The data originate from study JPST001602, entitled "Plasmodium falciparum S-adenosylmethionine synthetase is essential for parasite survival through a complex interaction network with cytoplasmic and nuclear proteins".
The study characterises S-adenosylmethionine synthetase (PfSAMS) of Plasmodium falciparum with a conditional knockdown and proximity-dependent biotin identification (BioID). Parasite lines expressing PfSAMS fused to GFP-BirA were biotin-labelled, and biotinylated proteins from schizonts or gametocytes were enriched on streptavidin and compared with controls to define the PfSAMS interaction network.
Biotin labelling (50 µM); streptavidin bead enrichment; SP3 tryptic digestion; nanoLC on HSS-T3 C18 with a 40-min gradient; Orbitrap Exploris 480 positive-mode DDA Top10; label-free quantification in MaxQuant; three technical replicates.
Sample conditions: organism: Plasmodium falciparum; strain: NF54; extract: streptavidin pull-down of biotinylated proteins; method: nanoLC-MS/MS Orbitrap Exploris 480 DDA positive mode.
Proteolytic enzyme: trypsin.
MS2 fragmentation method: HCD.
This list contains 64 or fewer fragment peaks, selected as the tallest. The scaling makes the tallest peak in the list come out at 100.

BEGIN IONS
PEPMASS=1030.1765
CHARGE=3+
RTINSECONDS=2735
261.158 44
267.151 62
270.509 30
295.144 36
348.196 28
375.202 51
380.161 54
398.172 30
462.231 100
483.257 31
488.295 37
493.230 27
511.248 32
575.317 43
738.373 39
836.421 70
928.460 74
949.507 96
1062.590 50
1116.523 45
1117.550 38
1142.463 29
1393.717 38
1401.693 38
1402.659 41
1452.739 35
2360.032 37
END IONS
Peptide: YSFLLNPNNQQTSENEFILNFLSNNK, high, 90%
Modified residues: none; Molecular formula: C138H206N36O45; Calculated mass: 3087.4938 Da; Precursor error: +4.5 ppm; Share of listed intensity explained: 58%; Backbone bonds with an ion: 11 of 25; Precursor neutral mass: 3087.508 Da
Fragment matches: 261.158 -> y2; 375.202 -> y3; 462.231 -> y4; 575.317 -> y5; 836.421 -> y7; 949.507 -> y8; 1062.590 -> y9; 1452.739 -> y12; 398.172 -> b3; 511.248 -> b4; 738.373 -> b6; 380.161 -> b3-H2O; 1402.659 -> b12-H2O; 483.257 -> a4